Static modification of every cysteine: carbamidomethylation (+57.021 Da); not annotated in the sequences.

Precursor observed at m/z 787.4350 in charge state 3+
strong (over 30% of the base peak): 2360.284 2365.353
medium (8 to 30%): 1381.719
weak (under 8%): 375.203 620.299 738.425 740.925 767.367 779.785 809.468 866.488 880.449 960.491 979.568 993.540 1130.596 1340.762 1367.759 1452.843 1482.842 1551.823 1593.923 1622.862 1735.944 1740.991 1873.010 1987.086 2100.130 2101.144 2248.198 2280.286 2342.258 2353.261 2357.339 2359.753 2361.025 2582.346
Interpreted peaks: y6 (620.299), y7 (767.367), y8 (880.449), y9 (993.540), y10 (1130.596), y13 (1381.719), y15 (1551.823), y16 (1622.862), y17 (1735.944), y18 (1873.010), y20 (2100.130), b3 (375.203), b6 (738.425), b7 (809.468), b8 (866.488), b9 (979.568), b13 (1367.759), b14++ (740.925), b15 (1593.923), b16 (1740.991), precursor (2360.284), y20 M+1 (2101.144)
Candidate sequences:
* LFNLHLAGLPPGHILFSGVSDR - 0.99
PTMs: none | Chemical formula: C110H170N30O28 | Monoisotopic mass: 2359.2801 Da | Share of listed intensity explained: 71% | Cleavages seen: 13 of 21 | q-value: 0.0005 | Precursor neutral mass: 2359.283 Da

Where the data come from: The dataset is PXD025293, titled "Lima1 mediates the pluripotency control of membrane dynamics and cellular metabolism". Material from Mus musculus was analysed. Experimental condition: treatment: proximity-dependent biotinylation of Lima1 interactors; extract: anti-biotin antibody enrichment of biotinylated peptides. enzyme=trypsin. Instrument = timsTOF Pro. Note that fragments of known charge are reported as if singly charged.